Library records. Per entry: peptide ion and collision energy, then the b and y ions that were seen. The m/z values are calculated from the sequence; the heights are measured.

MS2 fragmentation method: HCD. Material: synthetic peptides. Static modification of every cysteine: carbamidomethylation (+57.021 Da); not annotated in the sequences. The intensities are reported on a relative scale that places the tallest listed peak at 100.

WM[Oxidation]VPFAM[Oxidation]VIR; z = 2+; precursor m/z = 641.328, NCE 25
• x 175.1190 ab 3 annotation y(1)
• x 288.2030 ab 1 annotation y(2)
• x 334.1220 ab 75 annotation b(2)
• x 425.2362 ab 9 annotation y(7)²⁺
• x 433.1904 ab 46 annotation b(3)
• x 474.7704 ab 6 annotation y(8)²⁺
• x 534.3068 ab 2 annotation y(4)
• x 605.3439 ab 2 annotation y(5)
• x 752.4124 ab 3 annotation y(6)
• x 849.4651 ab 100 annotation y(7)
• x 948.5335 ab 35 annotation y(8)
• x 1095.5690 ab 4 annotation y(9)

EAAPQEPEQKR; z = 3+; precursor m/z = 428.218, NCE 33
• x 175.1190 ab 25 annotation y(1)
• x 201.0870 ab 10 annotation b(2)
• x 216.1399 ab 2 annotation y(3)²⁺
• x 303.2139 ab 9 annotation y(2)
• x 329.1876 ab 33 annotation y(5)²⁺
• x 431.2725 ab 19 annotation y(3)
• x 457.7382 ab 9 annotation y(7)²⁺
• x 506.2645 ab 55 annotation y(8)²⁺
• x 541.7831 ab 5 annotation y(9)²⁺
• x 560.3151 ab 11 annotation y(4)
• x 657.3679 ab 100 annotation y(5)
• x 786.4105 ab 42 annotation y(6)
• x 914.4690 ab 18 annotation y(7)

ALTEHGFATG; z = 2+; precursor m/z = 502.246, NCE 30
• x 177.0870 ab 100 annotation y(2)
• x 185.1284 ab 58 annotation b(2)
• x 248.1241 ab 6 annotation y(3)
• x 286.1761 ab 7 annotation b(3)
• x 414.2060 ab 5 annotation b(8)²⁺
• x 415.2187 ab 4 annotation b(4)
• x 464.7298 ab 7 annotation b(9)²⁺
• x 552.2776 ab 9 annotation b(5)
• x 589.2729 ab 14 annotation y(6)
• x 609.2991 ab 11 annotation b(6)
• x 718.3155 ab 4 annotation y(7)
• x 756.3675 ab 42 annotation b(7)
• x 819.3632 ab 51 annotation y(8)
• x 827.4046 ab 90 annotation b(8)
• x 928.4523 ab 2 annotation b(9)

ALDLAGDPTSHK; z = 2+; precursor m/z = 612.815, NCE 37
• x 147.1128 ab 6 annotation y(1)
• x 185.1284 ab 47 annotation b(2)
• x 284.1717 ab 23 annotation y(2)
• x 300.1554 ab 100 annotation b(3)
• x 371.2037 ab 24 annotation y(3)
• x 406.6985 ab 3 annotation y(8)²⁺
• x 413.2395 ab 5 annotation b(4)
• x 472.2514 ab 3 annotation y(4)
• x 520.7540 ab 1 annotation y(10)²⁺
• x 569.3042 ab 99 annotation y(5)
• x 684.3311 ab 7 annotation y(6)
• x 741.3526 ab 35 annotation y(7)
• x 812.3897 ab 40 annotation y(8)
• x 925.4738 ab 12 annotation y(9)
• x 1040.5007 ab 22 annotation y(10)

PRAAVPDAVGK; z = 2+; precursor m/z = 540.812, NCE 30
• x 147.1128 ab 66 annotation y(1)
• x 204.1343 ab 100 annotation y(2)
• x 254.1611 ab 8 annotation b(2)
• x 303.2027 ab 15 annotation y(3)
• x 354.1954 ab 12 annotation b(7)²⁺
• x 374.2398 ab 36 annotation y(4)
• x 389.7140 ab 23 annotation b(8)²⁺
• x 495.3038 ab 21 annotation b(5)
• x 586.3195 ab 25 annotation y(6)
• x 707.3835 ab 49 annotation b(7)
• x 778.4206 ab 63 annotation b(8)
• x 827.4622 ab 10 annotation y(9)
• x 877.4890 ab 66 annotation b(9)
• x 934.5105 ab 20 annotation b(10)

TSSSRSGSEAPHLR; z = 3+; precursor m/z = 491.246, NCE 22
• x 175.1190 ab 1 annotation y(1)
• x 189.0870 ab 20 annotation b(2)
• x 261.6610 ab 23 annotation y(4)²⁺
• x 297.1795 ab 12 annotation y(5)²⁺
• x 361.7008 ab 1 annotation y(6)²⁺
• x 375.6725 ab 1 annotation b(8)²⁺
• x 425.2619 ab 2 annotation y(3)
• x 440.1938 ab 10 annotation b(9)²⁺
• x 475.7123 ab 15 annotation b(10)²⁺
• x 477.2436 ab 2 annotation y(9)²⁺
• x 522.3147 ab 32 annotation y(4)
• x 555.2941 ab 2 annotation y(10)²⁺
• x 593.3518 ab 5 annotation y(5)
• x 598.8102 ab 8 annotation y(11)²⁺
• x 642.3262 ab 100 annotation y(12)²⁺
• x 663.3057 ab 2 annotation b(7)
• x 685.8422 ab 31 annotation y(13)²⁺
• x 750.3376 ab 1 annotation b(8)
• x 879.3802 ab 9 annotation b(9)
• x 950.4174 ab 8 annotation b(10)

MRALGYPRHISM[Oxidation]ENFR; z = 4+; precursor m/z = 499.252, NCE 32
• x 175.1190 ab 10 annotation y(1)
• x 288.1489 ab 3 annotation b(2)
• x 322.1874 ab 12 annotation y(2)
• x 356.6578 ab 2 annotation y(5)²⁺
• x 361.5274 ab 9 annotation b(9)³⁺
• x 399.2221 ab 2 annotation b(10)³⁺
• x 400.1738 ab 4 annotation y(6)²⁺
• x 428.2328 ab 29 annotation b(11)³⁺
• x 434.8839 ab 5 annotation y(10)³⁺
• x 436.2303 ab 24 annotation y(3)
• x 456.7158 ab 1 annotation y(7)²⁺
• x 472.2701 ab 3 annotation b(4)
• x 473.2580 ab 30 annotation b(8)²⁺
• x 477.2446 ab 5 annotation b(12)³⁺
• x 520.2587 ab 3 annotation b(13)³⁺
• x 529.2915 ab 41 annotation b(5)
• x 541.7875 ab 100 annotation b(9)²⁺
• x 558.2731 ab 2 annotation b(14)³⁺
• x 565.2729 ab 31 annotation y(4)
• x 598.3295 ab 22 annotation b(10)²⁺
• x 603.2958 ab 2 annotation y(9)²⁺
• x 641.8455 ab 16 annotation b(11)²⁺
• x 651.8222 ab 33 annotation y(10)²⁺
• x 692.3549 ab 11 annotation b(6)
• x 712.3083 ab 12 annotation y(5)
• x 715.3632 ab 4 annotation b(12)²⁺
• x 761.8646 ab 3 annotation y(12)²⁺
• x 779.8845 ab 2 annotation b(13)²⁺
• x 799.3403 ab 10 annotation y(6)
• x 945.5087 ab 4 annotation b(8)

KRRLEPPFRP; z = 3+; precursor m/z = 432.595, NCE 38
• x 116.0706 ab 45 annotation y(1)
• x 221.1559 ab 23 annotation b(3)²⁺
• x 258.6501 ab 6 annotation y(4)²⁺
• x 272.1717 ab 10 annotation y(2)
• x 277.6979 ab 6 annotation b(4)²⁺
• x 285.2033 ab 4 annotation b(2)
• x 307.1765 ab 16 annotation y(5)²⁺
• x 342.2192 ab 60 annotation b(5)²⁺
• x 390.7456 ab 26 annotation b(6)²⁺
• x 419.2401 ab 24 annotation y(3)
• x 439.2720 ab 18 annotation b(7)²⁺
• x 441.3045 ab 3 annotation b(3)
• x 506.2903 ab 6 annotation y(8)²⁺
• x 512.8062 ab 15 annotation b(8)²⁺
• x 516.2929 ab 100 annotation y(4)
• x 613.3456 ab 83 annotation y(5)
• x 683.4311 ab 3 annotation b(5)
• x 742.3882 ab 4 annotation y(6)
• x 855.4723 ab 3 annotation y(7)

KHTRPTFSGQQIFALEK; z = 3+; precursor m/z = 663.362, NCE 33
• x 147.1128 ab 100 annotation y(1)
• x 266.1612 ab 9 annotation b(2)
• x 276.1554 ab 36 annotation y(2)
• x 389.2395 ab 27 annotation y(3)
• x 460.2766 ab 30 annotation y(4)
• x 478.2591 ab 9 annotation b(8)²⁺
• x 506.7698 ab 24 annotation b(9)²⁺
• x 607.3450 ab 45 annotation y(5)
• x 634.8284 ab 42 annotation b(11)²⁺
• x 691.3704 ab 42 annotation b(12)²⁺
• x 720.4291 ab 18 annotation y(6)
• x 764.9046 ab 21 annotation b(13)²⁺
• x 800.4232 ab 30 annotation b(14)²⁺
• x 811.4385 ab 9 annotation y(14)²⁺
• x 848.4876 ab 12 annotation y(7)
• x 861.9623 ab 33 annotation y(15)²⁺
• x 921.4865 ab 18 annotation b(16)²⁺
• x 930.4918 ab 52 annotation y(16)²⁺
• x 1012.5323 ab 18 annotation b(9)
• x 1140.5908 ab 18 annotation b(10)